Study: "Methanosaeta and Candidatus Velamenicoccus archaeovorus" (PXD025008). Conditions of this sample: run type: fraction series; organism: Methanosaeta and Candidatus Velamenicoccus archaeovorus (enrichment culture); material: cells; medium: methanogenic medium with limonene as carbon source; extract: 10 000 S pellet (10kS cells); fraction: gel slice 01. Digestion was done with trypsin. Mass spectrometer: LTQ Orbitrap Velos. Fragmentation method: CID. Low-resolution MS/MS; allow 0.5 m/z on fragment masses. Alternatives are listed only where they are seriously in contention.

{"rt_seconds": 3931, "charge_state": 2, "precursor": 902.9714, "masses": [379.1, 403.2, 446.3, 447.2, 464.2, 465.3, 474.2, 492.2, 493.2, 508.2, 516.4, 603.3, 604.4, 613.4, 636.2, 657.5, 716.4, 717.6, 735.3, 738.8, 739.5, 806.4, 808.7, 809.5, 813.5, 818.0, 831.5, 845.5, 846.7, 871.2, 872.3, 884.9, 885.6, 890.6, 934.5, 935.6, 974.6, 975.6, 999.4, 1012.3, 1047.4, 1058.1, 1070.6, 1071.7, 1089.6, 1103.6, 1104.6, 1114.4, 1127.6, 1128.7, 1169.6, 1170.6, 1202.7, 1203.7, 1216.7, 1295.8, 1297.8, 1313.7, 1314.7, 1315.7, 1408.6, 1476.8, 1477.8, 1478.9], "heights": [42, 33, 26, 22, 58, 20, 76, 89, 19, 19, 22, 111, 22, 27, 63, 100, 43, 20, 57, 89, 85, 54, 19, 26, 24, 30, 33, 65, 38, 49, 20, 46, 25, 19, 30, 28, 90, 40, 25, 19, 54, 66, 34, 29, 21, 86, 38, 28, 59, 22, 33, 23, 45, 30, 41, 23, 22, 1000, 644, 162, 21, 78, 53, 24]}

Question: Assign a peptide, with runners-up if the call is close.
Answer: IGSAYPLEEELSLEVR
Reliability: 99%

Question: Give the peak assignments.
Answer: 403.2 -> y3, 516.4 -> y4, 603.3 -> y5, 716.4 -> y6, 845.5 -> y7, 974.6 -> y8, 1103.6 -> y9, 1216.7 -> y10, 1313.7 -> y11, 657.5 -> y11++, 1476.8 -> y12, 738.8 -> y12++, 818.0 -> y14++, 492.2 -> b5, 831.5 -> b8, 1089.6 -> b10, 1202.7 -> b11, 1295.8 -> y11-H2O, 474.2 -> b5-H2O, 813.5 -> b8-H2O, 464.2 -> a5, 493.2 -> b5 M+1, 604.4 -> y5 M+1, 717.6 -> y6 M+1, 975.6 -> y8 M+1, 1104.6 -> y9 M+1, 1203.7 -> b11 M+1, 1314.7 -> y11 M+1, 1477.8 -> y12 M+1

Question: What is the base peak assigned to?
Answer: It is y11 at m/z 1313.7: the last 11 residues (PLEEELSLEVR), charge 1+.

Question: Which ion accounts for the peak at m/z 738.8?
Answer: Assignment for m/z 738.8: y12++, i.e. the last 12 residues (YPLEEELSLEVR), charge 2+.